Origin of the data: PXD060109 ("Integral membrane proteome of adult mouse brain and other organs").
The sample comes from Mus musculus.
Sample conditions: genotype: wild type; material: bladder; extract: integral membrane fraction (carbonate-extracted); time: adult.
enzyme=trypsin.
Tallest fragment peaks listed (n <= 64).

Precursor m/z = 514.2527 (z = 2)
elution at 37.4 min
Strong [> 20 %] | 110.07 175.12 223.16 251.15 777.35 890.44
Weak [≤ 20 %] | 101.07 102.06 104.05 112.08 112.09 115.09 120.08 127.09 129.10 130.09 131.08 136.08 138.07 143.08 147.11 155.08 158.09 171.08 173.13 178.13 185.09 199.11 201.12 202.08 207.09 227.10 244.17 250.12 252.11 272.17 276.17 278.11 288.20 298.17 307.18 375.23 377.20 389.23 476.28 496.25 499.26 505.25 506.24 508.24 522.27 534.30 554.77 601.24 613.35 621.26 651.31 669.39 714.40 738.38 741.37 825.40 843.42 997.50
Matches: {"HLK[Formyl]DEMAR": "highly likely"}
PTMs: formylation on K3 | Chemical formula: C42H70N14O14S | Monoisotopic mass: 1026.4917 Da | Explained intensity: 60% | Backbone bonds with an ion: 6 of 7 | Species: Mus musculus | Order not fixed by the main ion series: M6-A7
Fragment assignments: y1 (175.12), y3 (377.20), y4 (506.24), y5 (621.26), y6 (777.35), y7 (890.44), b2 (251.15), b4 (522.27), b5 (651.31), y1-NH3 (158.09), b3-H2O (389.23), a2 (223.16), parent-H2O(2+) (505.25), imm. E (102.06), imm. M (104.05), imm. H (110.07), imm. R-NH3 (112.09)